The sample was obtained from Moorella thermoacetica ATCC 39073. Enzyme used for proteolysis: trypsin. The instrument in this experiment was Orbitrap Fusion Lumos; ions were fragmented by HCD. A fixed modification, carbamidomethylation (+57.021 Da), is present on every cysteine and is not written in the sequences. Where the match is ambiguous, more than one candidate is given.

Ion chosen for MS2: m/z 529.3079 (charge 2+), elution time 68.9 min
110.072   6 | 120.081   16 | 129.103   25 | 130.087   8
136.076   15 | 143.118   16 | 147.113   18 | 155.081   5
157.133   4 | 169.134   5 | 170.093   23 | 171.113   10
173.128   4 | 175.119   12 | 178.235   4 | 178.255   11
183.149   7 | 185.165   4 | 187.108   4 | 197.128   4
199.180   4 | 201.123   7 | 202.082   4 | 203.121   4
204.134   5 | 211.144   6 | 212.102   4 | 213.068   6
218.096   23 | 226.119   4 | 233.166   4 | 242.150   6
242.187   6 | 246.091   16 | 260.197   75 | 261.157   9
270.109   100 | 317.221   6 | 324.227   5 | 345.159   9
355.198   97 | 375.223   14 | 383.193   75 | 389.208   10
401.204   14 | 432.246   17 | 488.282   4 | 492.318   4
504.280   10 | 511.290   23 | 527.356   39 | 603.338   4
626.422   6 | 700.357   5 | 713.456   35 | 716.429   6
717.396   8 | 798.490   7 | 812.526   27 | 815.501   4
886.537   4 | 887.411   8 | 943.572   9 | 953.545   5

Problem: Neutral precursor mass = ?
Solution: First m/z − 1.00728, then × 2: 1056.601 Da.

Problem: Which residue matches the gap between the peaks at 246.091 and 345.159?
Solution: The peaks are 99.068 apart, matching valine (V) with residue mass 99.068.

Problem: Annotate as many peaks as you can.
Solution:
ion	m/z
y5	527.356
y7	713.456
y8	812.526
y1-H2O	129.103
a2	218.096
y1	147.113
b2	246.091
b3	345.159
y9	943.572
y1-NH3	130.087
y6	626.422
y3	317.221
int(PLL)	324.227
y2	204.134
y2-NH3	187.108

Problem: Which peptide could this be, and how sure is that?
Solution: NMVSVPLLGK
Certainty: 99%

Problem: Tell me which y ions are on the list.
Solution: y1, y2, y3, y5, y6, y7, y8 and y9.

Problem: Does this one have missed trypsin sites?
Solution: No missed cleavages.

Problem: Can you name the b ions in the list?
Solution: b2 and b3.